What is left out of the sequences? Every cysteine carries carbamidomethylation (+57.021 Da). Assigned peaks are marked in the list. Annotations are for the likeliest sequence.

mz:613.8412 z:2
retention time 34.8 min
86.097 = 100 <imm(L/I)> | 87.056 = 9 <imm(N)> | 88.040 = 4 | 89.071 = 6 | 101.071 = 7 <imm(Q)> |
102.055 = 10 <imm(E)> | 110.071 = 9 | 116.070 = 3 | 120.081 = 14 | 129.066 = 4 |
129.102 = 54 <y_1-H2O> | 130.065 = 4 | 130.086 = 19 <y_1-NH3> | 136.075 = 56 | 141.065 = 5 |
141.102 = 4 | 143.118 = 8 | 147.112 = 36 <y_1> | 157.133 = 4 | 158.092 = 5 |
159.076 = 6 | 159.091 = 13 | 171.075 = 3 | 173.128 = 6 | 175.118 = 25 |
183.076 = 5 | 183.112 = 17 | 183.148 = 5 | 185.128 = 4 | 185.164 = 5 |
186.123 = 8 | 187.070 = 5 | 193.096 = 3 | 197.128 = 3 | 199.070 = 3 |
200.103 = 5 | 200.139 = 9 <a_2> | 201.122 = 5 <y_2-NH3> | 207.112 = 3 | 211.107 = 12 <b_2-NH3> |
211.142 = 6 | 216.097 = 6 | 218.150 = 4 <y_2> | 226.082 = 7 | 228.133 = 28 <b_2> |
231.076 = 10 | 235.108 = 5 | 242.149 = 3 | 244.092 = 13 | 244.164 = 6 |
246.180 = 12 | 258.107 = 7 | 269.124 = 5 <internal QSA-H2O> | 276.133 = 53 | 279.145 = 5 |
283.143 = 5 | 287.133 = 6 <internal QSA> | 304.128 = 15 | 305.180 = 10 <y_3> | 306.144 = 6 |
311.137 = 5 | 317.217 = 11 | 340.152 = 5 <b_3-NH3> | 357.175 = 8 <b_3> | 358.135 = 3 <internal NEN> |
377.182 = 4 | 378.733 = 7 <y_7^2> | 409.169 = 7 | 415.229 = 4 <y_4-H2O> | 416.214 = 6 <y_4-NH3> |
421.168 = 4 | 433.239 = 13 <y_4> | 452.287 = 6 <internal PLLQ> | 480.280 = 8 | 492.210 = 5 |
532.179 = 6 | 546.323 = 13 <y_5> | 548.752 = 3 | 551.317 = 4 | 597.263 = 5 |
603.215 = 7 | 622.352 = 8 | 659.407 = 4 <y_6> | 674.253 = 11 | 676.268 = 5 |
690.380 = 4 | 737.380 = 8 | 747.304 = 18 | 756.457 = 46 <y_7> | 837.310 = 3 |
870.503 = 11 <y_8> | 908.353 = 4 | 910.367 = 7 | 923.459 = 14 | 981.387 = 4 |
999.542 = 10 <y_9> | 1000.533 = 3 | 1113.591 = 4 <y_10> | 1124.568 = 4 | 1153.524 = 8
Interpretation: LNENPLLQSAK 0.99
Theoretical neutral mass: 1225.6667 Da; Precursor mass error: +1.0 ppm; Intensity explained: 44%; Bond coverage: 10 of 10; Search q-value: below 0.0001; From protein: UDENN domain-containing protein (PHATR_44023, B5Y541); Position in protein: 615-625; Taxon: Phaeodactylum tricornutum; Precursor neutral mass: 1225.668 Da; Residues the ladder does not order: none

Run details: Sampled organism(s): Phaeodactylum tricornutum. Cells grown in Mf medium, then 3 days iron-deficient ± 1 µM Ga(III)-DFCH; sonication with digitonin, acetone precipitation, trypsin digestion, ZipTip desalting; nanoLC C18 50 cm, 2 h gradient, Q Exactive Plus, HCD Top20 DDA. Sample details: material: cells. Protein digestion was performed with trypsin. The spectra were recorded on Q Exactive Plus.